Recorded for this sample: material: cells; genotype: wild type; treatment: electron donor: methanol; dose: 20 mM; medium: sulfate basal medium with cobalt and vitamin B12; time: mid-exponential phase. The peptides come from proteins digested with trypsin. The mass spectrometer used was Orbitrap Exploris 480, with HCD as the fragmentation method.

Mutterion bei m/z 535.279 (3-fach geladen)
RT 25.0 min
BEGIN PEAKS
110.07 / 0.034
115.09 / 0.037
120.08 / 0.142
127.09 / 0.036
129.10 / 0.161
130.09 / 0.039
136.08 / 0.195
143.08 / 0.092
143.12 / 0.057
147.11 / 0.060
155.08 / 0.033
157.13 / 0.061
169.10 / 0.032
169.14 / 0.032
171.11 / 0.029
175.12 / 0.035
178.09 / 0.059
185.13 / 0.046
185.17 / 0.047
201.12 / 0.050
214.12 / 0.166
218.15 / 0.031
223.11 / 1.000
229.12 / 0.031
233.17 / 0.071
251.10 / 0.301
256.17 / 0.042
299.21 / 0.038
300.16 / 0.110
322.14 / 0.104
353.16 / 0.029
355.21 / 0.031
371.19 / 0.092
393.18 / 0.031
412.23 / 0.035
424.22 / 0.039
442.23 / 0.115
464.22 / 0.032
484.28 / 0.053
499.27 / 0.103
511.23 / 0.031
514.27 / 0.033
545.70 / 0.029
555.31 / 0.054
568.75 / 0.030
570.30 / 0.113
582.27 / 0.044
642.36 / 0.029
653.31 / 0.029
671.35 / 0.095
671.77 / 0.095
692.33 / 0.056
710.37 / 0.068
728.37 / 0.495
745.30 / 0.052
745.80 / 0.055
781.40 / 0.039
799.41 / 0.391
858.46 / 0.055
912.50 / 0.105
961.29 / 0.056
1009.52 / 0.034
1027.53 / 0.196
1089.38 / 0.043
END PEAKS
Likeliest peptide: SYAAALDLAGTASGHAK 99%
Elemental formula: C69H110N20O24; Share of listed intensity explained: 76%; Bond coverage: 15 of 16; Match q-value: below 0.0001
What each peak is: {"immonium H": 110.07, "internal AA-CO": 115.09, "y1-H2O": 129.10, "y1-NH3": 130.09, "immonium Y": 136.08, "internal AA": 143.08, "y1": 147.11, "internal AL-CO": 157.13, "internal AL": 185.13, "y2-NH3": 201.12, "internal AAA": 214.12, "y2": 218.15, "a2": 223.11, "internal LD": 229.12, "b2": 251.10, "internal AAL": 256.17, "internal ALD": 300.16, "b3": 322.14, "internal ASGH": 353.16, "y3": 355.21, "internal AALD": 371.19, "b4": 393.18, "y4": 412.23, "b5": 464.22, "y5": 499.27, "y11^2+": 514.27, "y6": 570.30, "y7": 671.35, "b7": 692.33, "y8-H2O": 710.37, "y8": 728.37, "y9-H2O": 781.40, "y9": 799.41, "y10": 912.50, "y11-H2O": 1009.52, "y11": 1027.53}